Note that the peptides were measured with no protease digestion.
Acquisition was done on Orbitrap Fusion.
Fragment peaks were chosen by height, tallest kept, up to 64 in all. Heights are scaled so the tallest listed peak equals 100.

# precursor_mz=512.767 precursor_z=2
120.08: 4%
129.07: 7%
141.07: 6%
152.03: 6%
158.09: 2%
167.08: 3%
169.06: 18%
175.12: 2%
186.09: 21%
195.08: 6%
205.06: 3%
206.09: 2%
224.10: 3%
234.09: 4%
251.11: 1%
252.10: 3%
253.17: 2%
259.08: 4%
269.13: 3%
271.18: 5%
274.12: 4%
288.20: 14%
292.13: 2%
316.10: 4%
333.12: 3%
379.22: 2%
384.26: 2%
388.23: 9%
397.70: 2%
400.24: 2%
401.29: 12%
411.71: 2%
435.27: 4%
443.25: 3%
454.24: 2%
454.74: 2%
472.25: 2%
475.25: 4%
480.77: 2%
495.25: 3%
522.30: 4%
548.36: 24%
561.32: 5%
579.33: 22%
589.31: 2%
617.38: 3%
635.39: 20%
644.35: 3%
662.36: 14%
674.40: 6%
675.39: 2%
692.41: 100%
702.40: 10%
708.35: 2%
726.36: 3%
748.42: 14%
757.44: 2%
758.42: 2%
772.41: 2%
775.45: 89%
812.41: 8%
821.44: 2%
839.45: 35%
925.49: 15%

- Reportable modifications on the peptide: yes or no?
  Yes, this peptide carries oxidation on M3.

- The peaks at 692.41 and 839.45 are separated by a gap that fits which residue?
  Spacing 147.04 -> methionine (M) with oxidation, residue mass 147.04.

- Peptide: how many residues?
  9 residues in total.

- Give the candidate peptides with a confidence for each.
  GQM[+15.9949]GSFIRL - very high

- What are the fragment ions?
  y6 692.41, y7-CH4SO 775.45, y7 839.45, y4 548.36, b2 186.09, y5 635.39, b2-NH3 169.06, y2 288.20, y3 401.29, y6-H2O 674.40, y2-NH3 271.18, Imm-F 120.08, y8-H2O 2+ 475.25, b3-NH3 316.10, int GSF-H2O 274.12, int M[+15.9949]G 205.06, b3-CH4SO 269.13, y5-H2O 617.38, b3 333.12, int GSF 292.13, prec-CH4SO 2+ 480.77, y3-NH3 384.26, y6-NH3 675.39, y7-NH3 2+ 411.71, y7-H2O 821.44, a2 158.09

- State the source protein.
  mRNA export factor GLE1 (GLE1, Q53GS7), residues 663 to 671.